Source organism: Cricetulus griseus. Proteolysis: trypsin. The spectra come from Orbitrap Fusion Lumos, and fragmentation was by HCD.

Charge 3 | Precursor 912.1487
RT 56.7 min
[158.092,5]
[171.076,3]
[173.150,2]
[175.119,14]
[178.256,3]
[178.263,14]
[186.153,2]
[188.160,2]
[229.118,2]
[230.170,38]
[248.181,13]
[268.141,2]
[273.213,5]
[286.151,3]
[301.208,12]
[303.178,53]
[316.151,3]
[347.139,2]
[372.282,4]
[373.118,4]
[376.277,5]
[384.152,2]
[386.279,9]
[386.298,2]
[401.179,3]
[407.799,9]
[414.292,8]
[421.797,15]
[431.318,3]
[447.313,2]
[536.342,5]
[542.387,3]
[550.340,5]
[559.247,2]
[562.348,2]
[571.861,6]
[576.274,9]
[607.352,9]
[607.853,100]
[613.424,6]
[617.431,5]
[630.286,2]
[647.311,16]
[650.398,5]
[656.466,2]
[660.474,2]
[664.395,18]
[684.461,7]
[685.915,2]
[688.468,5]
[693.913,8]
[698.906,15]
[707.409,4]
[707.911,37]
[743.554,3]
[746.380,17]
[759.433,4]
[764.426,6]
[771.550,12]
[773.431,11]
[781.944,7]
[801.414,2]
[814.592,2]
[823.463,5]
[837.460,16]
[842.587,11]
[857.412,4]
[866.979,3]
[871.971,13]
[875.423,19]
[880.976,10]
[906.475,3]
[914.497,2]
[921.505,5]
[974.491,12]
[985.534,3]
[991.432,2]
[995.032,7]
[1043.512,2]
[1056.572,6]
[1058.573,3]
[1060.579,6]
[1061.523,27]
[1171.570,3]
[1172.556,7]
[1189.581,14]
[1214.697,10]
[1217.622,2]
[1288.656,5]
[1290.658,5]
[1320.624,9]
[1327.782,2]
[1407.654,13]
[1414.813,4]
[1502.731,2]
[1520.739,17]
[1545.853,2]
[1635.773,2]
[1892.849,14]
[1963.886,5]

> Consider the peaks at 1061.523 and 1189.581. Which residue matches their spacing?
The separation is 128.058, consistent with glutamine (Q) at residue mass 128.059.

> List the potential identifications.
#1 (tmt)-ALK(tmt)APC(cam)DLSMQSVEVAGTDGAR (very strong)

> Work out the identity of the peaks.
158.092 y1-NH3, 175.119 y1, 229.118 internal DL, 230.170 intact tag, 273.213 a1, 286.151 y3-NH3, 301.208 b1, 303.178 y3, 316.151 internal DLS, 347.139 internal SMQ, 373.118 internal PC(cam)D, 386.279 b3 2+, 386.298 a2, 401.179 y4-NH3, 414.292 b2, 421.797 b4 2+, 542.387 internal LK(tmt)A, 550.340 b6 2+, 559.247 y6-NH3, 576.274 y6, 607.853 b7 2+, 630.286 y7-NH3, 647.311 y7, 664.395 b8 2+, 698.906 b9-H2O 2+, 707.911 b9 2+, 743.554 a3, 746.380 y8, 764.426 b10-H2O 2+, 771.550 b3, 773.431 b10 2+, 814.592 a4, 837.460 b11 2+, 842.587 b4, 857.412 y9-H2O, 871.971 b12-H2O 2+, 875.423 y9, 880.976 b12 2+, 906.475 precursor-NH3 3+, 921.505 b13-H2O 2+, 974.491 y10, 995.032 b14 2+, 1043.512 y11-H2O, 1061.523 y11, 1171.570 y12-H2O, 1172.556 y12-NH3, 1189.581 y12, 1214.697 b7, 1217.622 y21 2+, 1320.624 y13, 1327.782 b8, 1407.654 y14, 1414.813 b9, 1502.731 y15-H2O, 1520.739 y15, 1545.853 b10, 1635.773 y16, 1892.849 y18, 1963.886 y19

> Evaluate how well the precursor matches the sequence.
From the calculated m/z, 912.1471, an error of +1.7 ppm follows.

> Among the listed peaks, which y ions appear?
y1, y3, y6, y7, y8, y9, y10, y11, y12, y13, y14, y15, y16, y18, y19 and y21.